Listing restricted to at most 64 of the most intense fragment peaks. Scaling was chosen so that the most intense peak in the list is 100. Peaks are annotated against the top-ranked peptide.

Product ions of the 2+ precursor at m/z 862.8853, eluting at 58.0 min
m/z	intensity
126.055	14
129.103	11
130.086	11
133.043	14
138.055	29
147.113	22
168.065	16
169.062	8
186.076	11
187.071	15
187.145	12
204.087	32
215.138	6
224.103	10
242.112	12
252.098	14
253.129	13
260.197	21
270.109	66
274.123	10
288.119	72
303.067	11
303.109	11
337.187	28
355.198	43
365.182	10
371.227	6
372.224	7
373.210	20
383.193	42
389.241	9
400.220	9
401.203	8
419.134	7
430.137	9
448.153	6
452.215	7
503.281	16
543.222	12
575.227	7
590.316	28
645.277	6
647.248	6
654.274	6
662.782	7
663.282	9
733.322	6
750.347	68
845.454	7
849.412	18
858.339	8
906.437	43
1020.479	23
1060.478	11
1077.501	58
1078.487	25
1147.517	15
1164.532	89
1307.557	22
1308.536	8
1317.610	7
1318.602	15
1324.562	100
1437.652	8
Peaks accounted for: 147.11 = y1, 260.20 = y2, 389.24 = y3, 503.28 = y4, 590.32 = y5, 750.35 = y6, 849.41 = y7, 906.44 = y8, 1020.48 = y9, 1077.50 = y10, 1164.53 = y11, 1324.56 = y12, 662.78 = y12++, 1437.65 = y13, 187.07 = b2, 288.12 = b3, 401.20 = b4, 129.10 = y1-H2O, 130.09 = y1-NH3, 371.23 = y3-H2O, 733.32 = y6-NH3, 1060.48 = y10-NH3, 654.27 = y12-NH3++, 169.06 = b2-H2O, 270.11 = b3-H2O, 383.19 = b4-H2O, 543.22 = b5-H2O, 858.34 = b9-H2O, 373.21 = a4, 187.15 = TI-CO internal, 215.14 = TI internal, 274.12 = IC(+57.02) internal, 419.13 = C(+57.02)SGN internal, 133.04 = imm(C(cam)), 663.28 = y12++ isotope
Proposed sequence: EGTIC(+57.02)SGNGVC(+57.02)SNELK
Probability: 99%
Next best: none
Modifications: carbamidomethylation on C5 and carbamidomethylation on C11; Chemical formula: C67H113N21O28S2; Intensity explained: 68%; Bond coverage: 14 of 15; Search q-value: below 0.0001; From protein: Disintegrin and metalloproteinase domain-containing protein 22 (ADAM22, Q9P0K1); Residues: 684-699; Species: Homo sapiens; Residues whose order the peaks leave open: E1-G2

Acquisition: The analysed material came from Homo sapiens. Recorded for this sample: material: brain tissue; clinical group: idiopathic Parkinson's disease. Digestion of the proteins employed trypsin. Instrument used: Q Exactive HF. Fragmentation used: HCD.